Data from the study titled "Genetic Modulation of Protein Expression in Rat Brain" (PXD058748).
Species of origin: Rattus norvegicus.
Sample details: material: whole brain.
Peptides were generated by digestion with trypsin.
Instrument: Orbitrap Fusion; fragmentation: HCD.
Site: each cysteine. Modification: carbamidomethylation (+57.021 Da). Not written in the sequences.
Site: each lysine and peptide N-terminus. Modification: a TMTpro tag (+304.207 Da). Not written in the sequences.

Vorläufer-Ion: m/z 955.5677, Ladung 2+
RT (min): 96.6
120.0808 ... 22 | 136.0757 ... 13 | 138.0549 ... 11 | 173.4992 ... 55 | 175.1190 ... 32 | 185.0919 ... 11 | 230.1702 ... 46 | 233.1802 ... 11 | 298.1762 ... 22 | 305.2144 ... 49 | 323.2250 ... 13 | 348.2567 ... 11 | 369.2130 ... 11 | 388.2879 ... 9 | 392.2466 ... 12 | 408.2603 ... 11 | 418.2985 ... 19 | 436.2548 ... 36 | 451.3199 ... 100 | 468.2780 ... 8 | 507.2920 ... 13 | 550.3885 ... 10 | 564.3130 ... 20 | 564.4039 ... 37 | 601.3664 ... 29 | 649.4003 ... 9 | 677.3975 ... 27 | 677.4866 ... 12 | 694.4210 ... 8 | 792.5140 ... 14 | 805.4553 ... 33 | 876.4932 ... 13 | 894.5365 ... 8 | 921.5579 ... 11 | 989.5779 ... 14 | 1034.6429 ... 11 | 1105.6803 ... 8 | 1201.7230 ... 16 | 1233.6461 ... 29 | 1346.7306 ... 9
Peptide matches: {"MAGLQALEDIIK": "near certain, 99%"}
Calculated mass: 1909.1204 Da
Bond coverage: 11 of 11
From protein: HEAT repeat containing 5B (Heatr5b, A0ABK0LGW6)
Location: 1320-1331
Organism: Rattus norvegicus
Order taken from the database: none
Peak assignments:
120.0808 ... 22 [unknown] | 136.0757 ... 13 [unknown] | 138.0549 ... 11 [unknown] | 173.4992 ... 55 [unknown] | 175.1190 ... 32 [unknown] | 185.0919 ... 11 [unknown] | 230.1702 ... 46 [unknown] | 233.1802 ... 11 [unknown] | 298.1762 ... 22 [unknown] | 305.2144 ... 49 [cleaved tag] | 323.2250 ... 13 [unknown] | 348.2567 ... 11 [unknown] | 369.2130 ... 11 [unknown] | 388.2879 ... 9 [unknown] | 392.2466 ... 12 [unknown] | 408.2603 ... 11 [a1] | 418.2985 ... 19 [unknown] | 436.2548 ... 36 [b1] | 451.3199 ... 100 [y1] | 468.2780 ... 8 [unknown] | 507.2920 ... 13 [b2] | 550.3885 ... 10 [unknown] | 564.3130 ... 20 [b3] | 564.4039 ... 37 [y2] | 601.3664 ... 29 [unknown] | 649.4003 ... 9 [a4] | 677.3975 ... 27 [b4] | 677.4866 ... 12 [y3] | 694.4210 ... 8 [unknown] | 792.5140 ... 14 [y4] | 805.4553 ... 33 [b5] | 876.4932 ... 13 [b6] | 894.5365 ... 8 [unknown] | 921.5579 ... 11 [y5] | 989.5779 ... 14 [b7] | 1034.6429 ... 11 [y6] | 1105.6803 ... 8 [y7] | 1201.7230 ... 16 [unknown] | 1233.6461 ... 29 [b9] | 1346.7306 ... 9 [b10]